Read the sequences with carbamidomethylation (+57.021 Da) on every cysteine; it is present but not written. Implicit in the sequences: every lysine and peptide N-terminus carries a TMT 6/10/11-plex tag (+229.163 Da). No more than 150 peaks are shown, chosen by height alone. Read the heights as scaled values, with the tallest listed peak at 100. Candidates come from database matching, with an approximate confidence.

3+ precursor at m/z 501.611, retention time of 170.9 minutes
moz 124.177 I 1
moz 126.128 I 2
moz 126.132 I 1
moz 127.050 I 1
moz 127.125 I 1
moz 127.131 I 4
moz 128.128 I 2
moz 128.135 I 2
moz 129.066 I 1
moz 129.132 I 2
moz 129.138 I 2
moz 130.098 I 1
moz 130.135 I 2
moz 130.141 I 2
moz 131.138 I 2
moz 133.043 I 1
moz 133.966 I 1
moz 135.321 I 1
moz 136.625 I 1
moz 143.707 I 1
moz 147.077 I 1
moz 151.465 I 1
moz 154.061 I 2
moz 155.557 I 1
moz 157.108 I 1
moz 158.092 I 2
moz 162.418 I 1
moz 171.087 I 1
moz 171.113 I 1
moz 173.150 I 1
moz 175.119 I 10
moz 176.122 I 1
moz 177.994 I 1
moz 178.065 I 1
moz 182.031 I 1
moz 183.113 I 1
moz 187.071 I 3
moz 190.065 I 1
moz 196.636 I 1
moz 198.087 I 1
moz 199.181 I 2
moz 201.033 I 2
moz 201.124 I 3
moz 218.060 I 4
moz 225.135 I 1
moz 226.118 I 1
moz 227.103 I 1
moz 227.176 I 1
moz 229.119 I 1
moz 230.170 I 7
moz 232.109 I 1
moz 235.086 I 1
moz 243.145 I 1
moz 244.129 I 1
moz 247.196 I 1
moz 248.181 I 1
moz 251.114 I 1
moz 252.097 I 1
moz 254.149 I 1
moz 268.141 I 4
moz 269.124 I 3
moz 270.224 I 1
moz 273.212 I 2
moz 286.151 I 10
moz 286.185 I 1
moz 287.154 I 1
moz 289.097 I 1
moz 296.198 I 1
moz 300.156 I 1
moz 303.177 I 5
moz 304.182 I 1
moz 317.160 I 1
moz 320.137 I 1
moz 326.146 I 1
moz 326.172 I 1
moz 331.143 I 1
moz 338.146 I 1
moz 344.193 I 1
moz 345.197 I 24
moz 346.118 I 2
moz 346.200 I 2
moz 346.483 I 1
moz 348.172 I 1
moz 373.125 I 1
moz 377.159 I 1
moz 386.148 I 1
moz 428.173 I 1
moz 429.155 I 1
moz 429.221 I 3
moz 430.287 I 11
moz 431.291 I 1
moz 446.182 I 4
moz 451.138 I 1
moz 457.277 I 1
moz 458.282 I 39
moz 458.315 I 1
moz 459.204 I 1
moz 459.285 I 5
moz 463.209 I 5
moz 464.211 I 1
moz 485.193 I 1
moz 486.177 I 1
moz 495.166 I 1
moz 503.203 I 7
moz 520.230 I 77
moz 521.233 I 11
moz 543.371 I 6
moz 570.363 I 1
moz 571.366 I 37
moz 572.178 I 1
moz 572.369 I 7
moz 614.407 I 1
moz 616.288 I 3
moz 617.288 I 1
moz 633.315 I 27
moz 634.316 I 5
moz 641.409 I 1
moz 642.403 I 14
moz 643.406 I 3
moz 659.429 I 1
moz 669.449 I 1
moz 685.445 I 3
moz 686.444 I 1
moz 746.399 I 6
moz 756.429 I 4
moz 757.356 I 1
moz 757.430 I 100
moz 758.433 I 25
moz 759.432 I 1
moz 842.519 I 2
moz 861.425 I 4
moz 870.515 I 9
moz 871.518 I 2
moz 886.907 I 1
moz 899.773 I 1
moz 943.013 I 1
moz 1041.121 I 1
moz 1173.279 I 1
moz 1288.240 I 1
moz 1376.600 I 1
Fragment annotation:
- 175.119: y1
- 303.177: y2
- 463.209: y3
- 232.109: y3 2+
- 520.230: y4
- 633.315: y5
- 317.160: y5 2+
- 746.399: y6
- 861.425: y7
- 345.197: b1
- 458.282: b2
- 571.366: b3
- 642.403: b4
- 757.430: b5
- 870.515: b6
- 157.108: y1-H2O
- 158.092: y1-NH3
- 286.151: y2-NH3
- 446.182: y3-NH3
- 616.288: y5-NH3
- 430.287: a2
- 543.371: a3
- 614.407: a4
- 842.519: a6
- 171.113: IG internal
- 187.071: AD internal
- 190.065: GC-CO internal
- 199.181: LL-CO internal
- 201.124: DL-CO internal
- 218.060: GC internal
- 227.176: LL internal
- 229.119: DL internal
- 289.097: CQ internal
- 300.156: LAD internal
- 331.143: IGC internal
- 346.118: GCQ internal
- 459.204: IGCQ internal
- 133.043: imm(C(cam))
- 230.170: whole tag
- 126.128: tag reporter
- 126.132: tag reporter
- 127.125: tag reporter
- 127.131: tag reporter
- 128.128: tag reporter
- 128.135: tag reporter
- 129.132: tag reporter
- 129.138: tag reporter
- 130.135: tag reporter
- 130.141: tag reporter
- 131.138: tag reporter
- 176.122: y1 isotope
- 287.154: y2-NH3 isotope
- 304.182: y2 isotope
- 346.200: b1 isotope
- 431.291: a2 isotope
- 459.285: b2 isotope
- 464.211: y3 isotope
- 521.233: y4 isotope
- 572.369: b3 isotope
- 617.288: y5-NH3 isotope
- 634.316: y5 isotope
- 643.406: b4 isotope
- 758.433: b5 isotope
- 759.432: b5 2nd isotope
- 871.518: b6 isotope
Proposed peptides: {"DLLADLIGCQR": "confident, 99%"}
Mods: only the fixed ones
Intensity explained: 89%
Bond coverage: 10 of 10
Protein match: Serine/threonine-protein kinase PRP4 homolog (PRP4K, Q13523)
Residues: 954-964
Order taken from the database: none

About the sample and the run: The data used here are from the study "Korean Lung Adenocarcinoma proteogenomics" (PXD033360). The sample under study is from Homo sapiens. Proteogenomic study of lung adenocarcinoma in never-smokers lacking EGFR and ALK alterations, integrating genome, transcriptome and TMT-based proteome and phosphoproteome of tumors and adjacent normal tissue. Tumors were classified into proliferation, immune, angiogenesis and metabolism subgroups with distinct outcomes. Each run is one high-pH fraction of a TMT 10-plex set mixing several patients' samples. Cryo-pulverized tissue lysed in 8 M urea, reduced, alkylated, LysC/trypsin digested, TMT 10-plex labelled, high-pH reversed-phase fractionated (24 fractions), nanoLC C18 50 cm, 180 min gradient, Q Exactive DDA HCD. Sample details: material: lung tissue; clinical group: never-smoker lung adenocarcinoma without EGFR or ALK alteration; extract: tryptic peptides, high-pH reversed-phase fraction, global proteome; fraction: 15. Digested with trypsin. The mass spectrometer used was Q Exactive, with HCD as the fragmentation method.